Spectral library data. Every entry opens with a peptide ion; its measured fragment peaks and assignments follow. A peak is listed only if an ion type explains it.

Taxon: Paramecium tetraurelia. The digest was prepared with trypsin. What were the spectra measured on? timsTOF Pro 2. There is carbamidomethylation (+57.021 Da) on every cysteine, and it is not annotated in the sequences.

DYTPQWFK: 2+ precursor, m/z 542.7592
84.04 16 Imm-Q-NH3
84.08 8 Imm-K-NH3
101.07 21 Imm-Q
120.08 10 Imm-F
129.10 6 y1-H2O
136.08 23 Imm-Y
147.11 10 y1
251.10 100 a2
279.10 29 b2
480.26 12 y3
705.37 44 y5
806.41 11 y6
ID confidence: 95%

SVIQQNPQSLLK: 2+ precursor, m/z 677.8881
129.10 30 y1-H2O
130.09 18 y1-NH3
147.11 29 y1
159.11 92 a2
187.11 76 b2
242.15 22 int. IQ
300.19 17 b3
685.42 100 y6
799.47 47 y7
910.50 41 y8-NH3
927.53 87 y8
1038.54 26 y9-NH3
1055.58 45 y9
ID confidence: 99%

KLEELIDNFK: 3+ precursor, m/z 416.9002
120.08 42 Imm-F
129.10 27 y1-H2O
147.11 22 y1
294.18 26 y2
372.18 8 int. LEE
408.22 25 y3
500.27 35 b4
523.25 100 y4
595.34 19 b5-H2O
613.35 49 b5
636.33 59 y5
ID confidence: 99%